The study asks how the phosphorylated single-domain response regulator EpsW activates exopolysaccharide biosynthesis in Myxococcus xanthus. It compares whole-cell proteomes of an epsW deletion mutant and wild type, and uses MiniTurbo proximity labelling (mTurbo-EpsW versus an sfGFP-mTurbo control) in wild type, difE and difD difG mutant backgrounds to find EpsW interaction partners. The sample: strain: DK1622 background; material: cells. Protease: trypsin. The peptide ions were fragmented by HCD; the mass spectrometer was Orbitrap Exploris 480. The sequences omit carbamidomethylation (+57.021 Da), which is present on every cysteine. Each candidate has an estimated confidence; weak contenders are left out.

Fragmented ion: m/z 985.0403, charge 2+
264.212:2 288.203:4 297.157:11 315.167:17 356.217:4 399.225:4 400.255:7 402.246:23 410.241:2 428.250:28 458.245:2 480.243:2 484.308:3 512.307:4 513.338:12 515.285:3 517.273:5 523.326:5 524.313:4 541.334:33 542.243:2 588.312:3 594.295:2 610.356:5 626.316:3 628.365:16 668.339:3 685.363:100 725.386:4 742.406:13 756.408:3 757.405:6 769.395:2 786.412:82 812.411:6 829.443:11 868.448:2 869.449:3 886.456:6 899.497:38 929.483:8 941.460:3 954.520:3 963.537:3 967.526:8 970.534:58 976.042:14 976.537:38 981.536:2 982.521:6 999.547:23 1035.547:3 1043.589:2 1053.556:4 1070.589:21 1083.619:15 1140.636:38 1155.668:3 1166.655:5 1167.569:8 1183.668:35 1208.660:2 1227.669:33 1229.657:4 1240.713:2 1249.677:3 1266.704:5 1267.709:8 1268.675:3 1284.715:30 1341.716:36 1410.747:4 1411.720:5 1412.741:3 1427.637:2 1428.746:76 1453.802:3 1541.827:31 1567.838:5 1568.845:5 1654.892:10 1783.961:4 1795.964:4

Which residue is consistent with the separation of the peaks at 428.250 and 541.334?
That is a gap of 113.084, so it matches leucine or isoleucine (L/I) (residue mass 113.084).

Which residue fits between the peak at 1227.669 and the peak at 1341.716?
The gap is 114.047, which matches asparagine (N), residue mass 114.043.

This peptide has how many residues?
19 residues long.

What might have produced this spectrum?
GKELLSNSGLAITPADNLR (99%)

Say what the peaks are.
y2 288.203
b3-H2O 297.157
b3 315.167
int. ELL 356.217
a4 400.255
y3 402.246
b4-H2O 410.241
b4 428.250
a5 513.338
y4 517.273
b5-H2O 523.326
b5-NH3 524.313
b5 541.334
y5 588.312
b6-H2O 610.356
b6 628.365
y6-NH3 668.339
y6 685.363
b7-NH3 725.386
b7 742.406
y7 786.412
b8-NH3 812.411
b8 829.443
b9-H2O 868.448
b9 886.456
y8 899.497
y9 970.534
precursor-H2O++ 976.042
precursor-NH3++ 976.537
b10-H2O 981.536
b10-NH3 982.521
b10 999.547
b11-NH3 1053.556
b11 1070.589
y10 1083.619
y11 1140.636
a12 1155.668
b12-NH3 1166.655
b12 1183.668
y12 1227.669
b13-H2O 1266.704
b13 1284.715
y13 1341.716
y14-H2O 1410.747
y14-NH3 1411.720
y14 1428.746
y15 1541.827
b16 1567.838
b16 isotope 1568.845
y17 1783.961

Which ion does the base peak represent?
The m/z 685.363 peak is y6, meaning the last 6 residues (PADNLR), charge 1+.

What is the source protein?
Succinate--CoA ligase [ADP-forming] subunit beta (sucC, Q1D6I9), residues 357 to 375.

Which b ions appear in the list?
b3, b4, b5, b6, b7, b8, b9, b10, b11, b12, b13 and b16.

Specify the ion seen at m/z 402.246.
m/z 402.246 = y3; the last 3 residues (NLR), charge 1+.